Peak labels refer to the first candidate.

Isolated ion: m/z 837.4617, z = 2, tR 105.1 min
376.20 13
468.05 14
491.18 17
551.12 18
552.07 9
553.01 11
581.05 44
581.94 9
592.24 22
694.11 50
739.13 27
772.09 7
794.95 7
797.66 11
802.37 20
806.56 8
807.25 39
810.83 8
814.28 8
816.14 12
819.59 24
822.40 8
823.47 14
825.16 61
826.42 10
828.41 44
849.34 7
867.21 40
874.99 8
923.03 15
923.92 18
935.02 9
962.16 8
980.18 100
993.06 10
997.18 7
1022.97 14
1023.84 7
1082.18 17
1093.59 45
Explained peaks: 376.20 is y1 | 468.05 is b2 | 491.18 is y2 | 553.01 is a3 | 581.05 is b3 | 581.94 is b3 isotope | 592.24 is y3 | 694.11 is b4 | 739.13 is y4 | 807.25 is b5 | 828.41 is prec-18^2+ | 849.34 is y5-18 | 867.21 is y5 | 980.18 is y6 | 1082.18 is b7 | 1093.59 is y7
Interpretation: [TMT6plex]-SC[Trioxidation]LLLQFTDK[TMT6plex]
Reliability: strong
Next best: none in contention
Modifications: a TMT 6/10/11-plex tag on the N-terminus, trioxidation on C2 and a TMT 6/10/11-plex tag on K10 | Formula: C68[13C]8H126N14[15N]2O23S | Precursor error: -1.4 ppm | Share of listed intensity explained: 61% | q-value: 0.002 | Neutral mass: 1672.909 Da

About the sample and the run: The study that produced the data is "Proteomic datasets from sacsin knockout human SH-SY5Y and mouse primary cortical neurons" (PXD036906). The sample is from Mus musculus. The digest was prepared with trypsin. The fragments were produced by CID. Expect fragment mass errors of up to 0.5 m/z.